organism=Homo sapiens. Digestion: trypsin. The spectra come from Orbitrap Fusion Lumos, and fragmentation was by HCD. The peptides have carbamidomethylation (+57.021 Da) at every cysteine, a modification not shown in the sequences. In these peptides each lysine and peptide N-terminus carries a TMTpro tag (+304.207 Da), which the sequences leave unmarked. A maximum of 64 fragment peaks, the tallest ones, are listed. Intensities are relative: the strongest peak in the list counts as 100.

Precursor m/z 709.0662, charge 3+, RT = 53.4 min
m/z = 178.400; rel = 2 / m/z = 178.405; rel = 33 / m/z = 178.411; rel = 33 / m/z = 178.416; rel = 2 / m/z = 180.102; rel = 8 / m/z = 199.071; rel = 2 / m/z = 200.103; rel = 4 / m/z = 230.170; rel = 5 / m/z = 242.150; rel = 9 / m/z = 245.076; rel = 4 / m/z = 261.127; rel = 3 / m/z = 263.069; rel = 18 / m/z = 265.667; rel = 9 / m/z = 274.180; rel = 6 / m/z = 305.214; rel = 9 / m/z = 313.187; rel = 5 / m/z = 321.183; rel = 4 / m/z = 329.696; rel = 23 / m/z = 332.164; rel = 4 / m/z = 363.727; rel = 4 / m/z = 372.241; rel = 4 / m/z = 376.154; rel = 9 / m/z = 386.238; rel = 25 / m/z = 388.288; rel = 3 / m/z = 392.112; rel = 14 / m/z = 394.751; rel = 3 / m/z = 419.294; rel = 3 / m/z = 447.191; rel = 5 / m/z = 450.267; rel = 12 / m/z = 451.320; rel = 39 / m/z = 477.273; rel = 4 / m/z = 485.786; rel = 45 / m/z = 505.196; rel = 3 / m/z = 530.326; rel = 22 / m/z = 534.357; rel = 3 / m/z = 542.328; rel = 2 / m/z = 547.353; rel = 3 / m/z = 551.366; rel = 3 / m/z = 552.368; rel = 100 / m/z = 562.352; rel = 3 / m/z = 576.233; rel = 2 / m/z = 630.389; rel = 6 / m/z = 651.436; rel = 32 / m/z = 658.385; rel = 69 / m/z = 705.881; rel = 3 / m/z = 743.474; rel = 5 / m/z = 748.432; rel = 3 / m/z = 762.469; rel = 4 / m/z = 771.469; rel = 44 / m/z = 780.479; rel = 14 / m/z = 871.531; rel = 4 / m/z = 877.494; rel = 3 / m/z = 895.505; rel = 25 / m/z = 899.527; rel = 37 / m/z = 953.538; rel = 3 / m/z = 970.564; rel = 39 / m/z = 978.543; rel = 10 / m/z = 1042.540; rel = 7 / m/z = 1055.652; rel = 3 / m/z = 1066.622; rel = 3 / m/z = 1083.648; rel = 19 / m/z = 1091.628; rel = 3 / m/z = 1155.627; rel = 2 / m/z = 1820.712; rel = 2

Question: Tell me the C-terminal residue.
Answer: K, that is, lysine.

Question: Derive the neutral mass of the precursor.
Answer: The m/z less the proton mass (1.00728), all multiplied by 3, is 2124.177 Da.

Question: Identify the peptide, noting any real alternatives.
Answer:
1) PQQIQALM[+15.9949]DEVTK, probability 99%

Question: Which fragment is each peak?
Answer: internal QA (200.10); internal QI (242.15); internal DE (245.08); internal LM[+15.9949] (261.13); internal M[+15.9949]D (263.07); tag ion (305.21); internal IQA (313.19); internal ALM[+15.9949] (332.16); internal LM[+15.9949]D (376.15); internal M[+15.9949]DE (392.11); internal ALM[+15.9949]D (447.19); y(1) (451.32); internal LM[+15.9949]DE (505.20); b(2) (530.33); y(2)-H2O (534.36); y(2) (552.37); a(3) (630.39); y(3) (651.44); b(3) (658.39); a(4) (743.47); y(4)-H2O (762.47); b(4) (771.47); y(4) (780.48); a(5) (871.53); y(5)-H2O (877.49); y(5) (895.51); b(5) (899.53); b(6)-NH3 (953.54); b(6) (970.56); y(6)-CH4SO (978.54); y(6) (1042.54); a(7) (1055.65); b(7)-NH3 (1066.62); b(7) (1083.65); y(7)-CH4SO (1091.63); y(7) (1155.63)

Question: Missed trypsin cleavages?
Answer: No, none.

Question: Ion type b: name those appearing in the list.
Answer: b2, b3, b4, b5, b6 and b7.

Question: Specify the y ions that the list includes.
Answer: y1, y2, y3, y4, y5, y6 and y7.

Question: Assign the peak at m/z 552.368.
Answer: The ion at m/z 552.368 is y(2), corresponding to the last 2 residues (TK), charge 1+.